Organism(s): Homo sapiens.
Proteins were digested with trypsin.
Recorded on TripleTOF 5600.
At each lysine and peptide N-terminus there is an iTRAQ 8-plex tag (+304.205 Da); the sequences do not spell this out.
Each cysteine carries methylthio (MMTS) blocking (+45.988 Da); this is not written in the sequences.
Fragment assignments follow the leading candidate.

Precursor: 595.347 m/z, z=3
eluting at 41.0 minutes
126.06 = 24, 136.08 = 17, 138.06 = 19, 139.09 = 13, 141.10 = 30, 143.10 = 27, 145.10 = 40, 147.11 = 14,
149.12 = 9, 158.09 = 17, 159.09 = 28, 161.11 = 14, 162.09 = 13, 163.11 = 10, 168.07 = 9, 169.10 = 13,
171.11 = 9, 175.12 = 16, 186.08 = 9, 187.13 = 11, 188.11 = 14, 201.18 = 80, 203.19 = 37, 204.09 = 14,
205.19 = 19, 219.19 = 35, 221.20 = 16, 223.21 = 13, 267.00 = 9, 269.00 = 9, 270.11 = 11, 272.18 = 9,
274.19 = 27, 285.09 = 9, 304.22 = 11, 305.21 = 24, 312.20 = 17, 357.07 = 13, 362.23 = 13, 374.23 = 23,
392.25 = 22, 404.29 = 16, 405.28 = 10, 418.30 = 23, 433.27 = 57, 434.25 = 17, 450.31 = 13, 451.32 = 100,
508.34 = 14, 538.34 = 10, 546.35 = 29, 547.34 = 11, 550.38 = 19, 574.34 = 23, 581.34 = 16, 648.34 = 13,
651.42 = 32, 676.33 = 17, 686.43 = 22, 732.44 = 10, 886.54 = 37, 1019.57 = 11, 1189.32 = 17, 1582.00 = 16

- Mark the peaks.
  y1 at 451.32, y2 at 550.38, b1 at 433.27, b2 at 546.35, b3 at 732.44, y4-H2O(2+) at 374.23, a1 at 405.28, Imm-W at 159.09, intact tag at 305.21

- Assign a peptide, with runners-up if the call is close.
  QLWDTANTVK - probable